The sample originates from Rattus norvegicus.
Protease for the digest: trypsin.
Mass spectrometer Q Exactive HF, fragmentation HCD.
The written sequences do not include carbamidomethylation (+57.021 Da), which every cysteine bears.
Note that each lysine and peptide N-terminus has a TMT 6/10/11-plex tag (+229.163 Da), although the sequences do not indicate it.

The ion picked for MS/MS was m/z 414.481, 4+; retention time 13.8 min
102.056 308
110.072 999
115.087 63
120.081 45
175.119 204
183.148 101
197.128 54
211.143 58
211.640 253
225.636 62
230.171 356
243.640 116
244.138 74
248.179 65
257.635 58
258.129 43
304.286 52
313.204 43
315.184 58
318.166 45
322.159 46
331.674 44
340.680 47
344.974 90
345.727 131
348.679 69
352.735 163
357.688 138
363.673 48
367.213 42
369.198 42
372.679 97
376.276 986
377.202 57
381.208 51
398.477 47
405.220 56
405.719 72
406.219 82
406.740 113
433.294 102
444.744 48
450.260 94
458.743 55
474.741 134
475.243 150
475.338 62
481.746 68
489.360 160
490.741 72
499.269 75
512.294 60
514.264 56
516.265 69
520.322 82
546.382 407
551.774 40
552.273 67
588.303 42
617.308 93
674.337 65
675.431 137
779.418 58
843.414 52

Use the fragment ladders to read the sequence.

The precursor, m/z 414.481 with charge state 4+, has neutral mass 1653.895 Da.

Series: y; read from: C-terminus; start: water plus a proton (19.018):
y1 376.276: +357.258 = K(+229.16)
y2 489.360: +113.084 = L/I
y3 546.382: +57.022 = G
y4 675.431: +129.049 = E
MH+ minus the last y ion: 979.47 = an unassigned stretch

The b ladder begins at 1.007 (a proton) and is read from the N-terminus:
b1 377.202: +376.195 = M(+15.99) with the terminal +229.16
b2 514.264: +137.062 = H
b 843.414: +329.150 = an unassigned stretch

The complement of y 675.431 lies 137.06 from b 843.414: H

These steps get as far as M[+15.9949]H<329.150>HEGLK, leaving the gaps open. Leu and Ile weigh the same, so both are written L.

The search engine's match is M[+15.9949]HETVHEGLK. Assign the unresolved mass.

ETV accounts for the 329.150 gap (calc. 329.159).
Total: 1653.891 Da calculated, 1653.895 Da from the precursor.

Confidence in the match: 99%
Interpreted peaks: y1 = 376.276, y2 = 489.360, y3 = 546.382, y4 = 675.431, y5(2+) = 406.740, b1 = 377.202, b2 = 514.264, b2(2+) = 257.635, b3(2+) = 322.159, b4(2+) = 372.679, b5 = 843.414, b6(2+) = 490.741, b4-H2O(2+) = 363.673, b6-H2O(2+) = 481.746, immonium E = 102.056, immonium H = 110.072, tag ion = 230.171